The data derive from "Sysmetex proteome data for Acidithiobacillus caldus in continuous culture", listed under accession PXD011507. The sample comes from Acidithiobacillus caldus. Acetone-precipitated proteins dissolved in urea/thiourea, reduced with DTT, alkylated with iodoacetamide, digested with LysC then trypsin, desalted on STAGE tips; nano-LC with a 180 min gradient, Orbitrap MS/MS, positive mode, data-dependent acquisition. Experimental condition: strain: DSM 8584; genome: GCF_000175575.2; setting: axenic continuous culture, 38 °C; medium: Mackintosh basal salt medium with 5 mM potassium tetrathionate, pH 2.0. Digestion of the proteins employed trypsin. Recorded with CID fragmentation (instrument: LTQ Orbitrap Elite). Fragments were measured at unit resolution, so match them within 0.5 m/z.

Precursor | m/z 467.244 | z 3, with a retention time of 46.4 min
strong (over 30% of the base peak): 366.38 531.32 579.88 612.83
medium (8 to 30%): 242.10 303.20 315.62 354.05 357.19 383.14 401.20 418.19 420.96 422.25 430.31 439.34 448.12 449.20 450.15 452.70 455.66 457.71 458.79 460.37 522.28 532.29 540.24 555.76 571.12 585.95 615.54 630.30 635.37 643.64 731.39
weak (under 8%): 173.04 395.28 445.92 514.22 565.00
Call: LQDLAFATPHMR
Assignment confidence: 99%
Chemical formula: C62H98N18O17S
Calculated monoisotopic mass: 1398.7078 Da
Explained intensity: 24%
Cleavages seen: 4 of 11
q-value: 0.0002
Protein: Carbamoyl phosphate synthase large chain (carB, A0A1E7YTY9)
Position in protein: 1065-1076
Taxon: Acidithiobacillus caldus
Stretches of unproven order: L1-Q2, L4-A5, F6-T8, P9-R12
Identified fragments:
b2: 242.10
b3: 357.19
y7++: 430.31
y9++ or y4-H2O: 522.28
y4: 540.24
y10++: 579.88